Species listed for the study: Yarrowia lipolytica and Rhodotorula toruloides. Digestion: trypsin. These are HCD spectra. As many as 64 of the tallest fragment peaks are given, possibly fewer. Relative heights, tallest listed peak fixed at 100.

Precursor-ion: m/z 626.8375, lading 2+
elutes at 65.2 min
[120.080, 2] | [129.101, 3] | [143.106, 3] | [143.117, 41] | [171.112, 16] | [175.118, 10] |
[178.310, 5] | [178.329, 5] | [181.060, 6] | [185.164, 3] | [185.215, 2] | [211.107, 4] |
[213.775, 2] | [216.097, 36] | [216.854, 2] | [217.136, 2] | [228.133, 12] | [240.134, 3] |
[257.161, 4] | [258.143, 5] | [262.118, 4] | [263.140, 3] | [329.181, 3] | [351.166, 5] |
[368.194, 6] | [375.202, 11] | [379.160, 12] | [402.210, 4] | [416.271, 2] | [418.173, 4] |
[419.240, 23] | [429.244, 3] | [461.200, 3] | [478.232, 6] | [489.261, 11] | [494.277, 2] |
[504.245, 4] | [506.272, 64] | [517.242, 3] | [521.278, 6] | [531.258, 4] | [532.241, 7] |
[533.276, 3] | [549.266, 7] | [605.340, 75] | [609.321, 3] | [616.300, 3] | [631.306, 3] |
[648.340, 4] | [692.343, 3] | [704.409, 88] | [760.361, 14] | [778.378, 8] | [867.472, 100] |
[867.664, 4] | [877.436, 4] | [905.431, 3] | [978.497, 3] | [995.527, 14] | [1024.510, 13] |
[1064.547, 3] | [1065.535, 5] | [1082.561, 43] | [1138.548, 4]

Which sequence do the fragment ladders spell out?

With a charge of 2+, the precursor at m/z 626.8375 amounts to 1251.660 Da as a neutral molecule.

Starting from water plus a proton (19.018), the y series reads from the C-terminus:
y1 175.118: +156.100 = R
y3 419.240: +244.122 = a gap that fits F + P, or L/I + M (order open)
y4 506.272: +87.032 = S
y5 605.340: +99.068 = V
y6 704.409: +99.069 = V
y7 867.472: +163.063 = Y
y8 995.527: +128.055 = Q
y9 1082.561: +87.034 = S
Interval from the last y ion to the full peptide (MH+): 170.11 = a gap that fits A + V, or G + L/I (order open)

Reading the b ions from the N-terminus, with a proton (1.007) as the start:
b2 171.112: +170.105 = a gap that fits A + V, or G + L/I (order open)
b3 258.143: +87.031 = S
b5 549.266: +291.123 = a gap that fits Q + Y (order open)
b6 648.340: +99.074 = V

Sequence with mass gaps: (170.105 Da)SQYVVS(244.122 Da)R.

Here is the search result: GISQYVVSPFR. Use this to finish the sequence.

- GI: calculated 170.106, observed 170.105
- PF: calculated 244.121, observed 244.122
Its calculated mass is 1251.661 Da, and the precursor gives 1251.660.

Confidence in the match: 0.99
Peak annotations: 120.080 imm(F), 143.117 a2, 171.112 b2, 175.118 y1, 216.097 int SQ, 240.134 b3-H2O, 258.143 b3, 263.140 int YV, 329.181 int ISQ, 368.194 b4-H2O, 379.160 int SQY, 402.210 y3-NH3, 419.240 y3, 478.232 int SQYV, 489.261 y8-H2O 2+, 506.272 y4, 531.258 b5-H2O, 532.241 b5-NH3, 533.276 y9-NH3 2+, 549.266 b5, 605.340 y5, 631.306 b6-NH3, 648.340 b6, 704.409 y6, 867.472 y7, 978.497 y8-NH3, 995.527 y8, 1064.547 y9-H2O, 1065.535 y9-NH3, 1082.561 y9